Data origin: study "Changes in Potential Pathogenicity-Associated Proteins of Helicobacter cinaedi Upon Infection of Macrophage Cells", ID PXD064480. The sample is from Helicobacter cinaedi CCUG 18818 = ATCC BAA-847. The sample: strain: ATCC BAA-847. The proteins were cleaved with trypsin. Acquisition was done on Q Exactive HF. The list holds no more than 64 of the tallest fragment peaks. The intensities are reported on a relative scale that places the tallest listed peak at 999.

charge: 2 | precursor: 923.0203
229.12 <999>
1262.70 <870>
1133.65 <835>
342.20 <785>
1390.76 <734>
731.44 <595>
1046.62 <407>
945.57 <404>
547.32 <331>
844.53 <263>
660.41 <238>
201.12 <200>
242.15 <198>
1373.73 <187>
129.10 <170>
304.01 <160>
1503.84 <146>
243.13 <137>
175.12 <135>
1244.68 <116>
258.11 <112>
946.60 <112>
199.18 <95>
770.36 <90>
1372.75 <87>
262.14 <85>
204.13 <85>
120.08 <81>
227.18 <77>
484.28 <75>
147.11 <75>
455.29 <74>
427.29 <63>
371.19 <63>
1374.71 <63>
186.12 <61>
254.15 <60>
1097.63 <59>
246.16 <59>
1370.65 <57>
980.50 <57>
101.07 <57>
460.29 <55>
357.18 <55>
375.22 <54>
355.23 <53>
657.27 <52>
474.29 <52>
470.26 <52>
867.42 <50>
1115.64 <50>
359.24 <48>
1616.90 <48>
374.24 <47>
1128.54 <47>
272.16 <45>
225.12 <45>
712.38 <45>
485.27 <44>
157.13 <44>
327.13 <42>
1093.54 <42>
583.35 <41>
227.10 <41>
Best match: VELLQESTTIAISTLAR
Certainty: firm, 99%
PTMs: none
Mass error: +0.3 ppm
Matched intensity: 83%
Bond coverage: 15 of 16
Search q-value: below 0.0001
Protein: Aminotransferase (aspC, A0AAI8QGV5)
Organism: Helicobacter cinaedi
Assignments: [(101.07, "imm(Q)"), (175.12, "y1"), (199.18, "int. LL-28"), (201.12, "a2"), (225.12, "int. EL-18"), (227.18, "int. LL"), (229.12, "b2"), (242.15, "int. LQ"), (243.13, "int. EL"), (246.16, "y2"), (254.15, "int. AIS-18"), (258.11, "int. QE"), (272.16, "int. AIS"), (342.20, "b3"), (355.23, "int. LLQ"), (359.24, "y3"), (371.19, "int. LQE"), (427.29, "a4"), (455.29, "b4"), (460.29, "y4"), (484.28, "int. ELLQ"), (547.32, "y5"), (583.35, "b5"), (660.41, "y6"), (712.38, "b6"), (731.44, "y7"), (844.53, "y8"), (945.57, "y9"), (1046.62, "y10"), (1115.64, "y11-18"), (1133.65, "y11"), (1244.68, "y12-18"), (1262.70, "y12"), (1372.75, "y13-18"), (1373.73, "y13-17"), (1390.76, "y13"), (1503.84, "y14")]